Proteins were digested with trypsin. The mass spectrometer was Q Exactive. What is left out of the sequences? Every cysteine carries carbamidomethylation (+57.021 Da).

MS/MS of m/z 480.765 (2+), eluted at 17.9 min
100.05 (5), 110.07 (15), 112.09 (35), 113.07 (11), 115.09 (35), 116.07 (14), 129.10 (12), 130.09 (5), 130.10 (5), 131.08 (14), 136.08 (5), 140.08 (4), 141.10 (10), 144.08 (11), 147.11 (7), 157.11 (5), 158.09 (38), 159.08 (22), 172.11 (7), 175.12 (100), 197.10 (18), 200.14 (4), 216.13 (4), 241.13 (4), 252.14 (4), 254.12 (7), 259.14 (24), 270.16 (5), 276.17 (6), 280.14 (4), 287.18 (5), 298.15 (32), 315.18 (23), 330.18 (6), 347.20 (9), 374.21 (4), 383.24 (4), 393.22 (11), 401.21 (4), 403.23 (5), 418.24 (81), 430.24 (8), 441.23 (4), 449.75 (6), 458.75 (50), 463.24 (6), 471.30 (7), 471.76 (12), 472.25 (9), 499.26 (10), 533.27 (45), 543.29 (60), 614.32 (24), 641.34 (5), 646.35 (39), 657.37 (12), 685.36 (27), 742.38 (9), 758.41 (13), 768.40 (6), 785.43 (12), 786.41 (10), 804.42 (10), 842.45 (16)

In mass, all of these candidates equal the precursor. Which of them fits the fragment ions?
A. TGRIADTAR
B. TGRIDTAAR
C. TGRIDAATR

(C)
Matched b and y ions by option: 9 for A, 9 for B and 13 for C.

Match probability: 0.99
Explained peaks:
imm. R-NH3: 112.09
a2: 131.08
y1-H2O: 157.11
y1-NH3: 158.09
b2: 159.08
y1: 175.12
y2-NH3: 259.14
y2: 276.17
a3: 287.18
b3-NH3: 298.15
b3: 315.18
y3-NH3: 330.18
y3: 347.20
y7-NH3^2+: 393.22
y4-NH3: 401.21
y4: 418.24
y8^2+: 430.24
p-H2O^2+: 471.76
p-NH3^2+: 472.25
y5: 533.27
b5: 543.29
b6: 614.32
y6: 646.35
a7: 657.37
b7: 685.36
a8: 758.41
b8-H2O: 768.40
y7-NH3: 785.43
b8: 786.41
y8-NH3: 842.45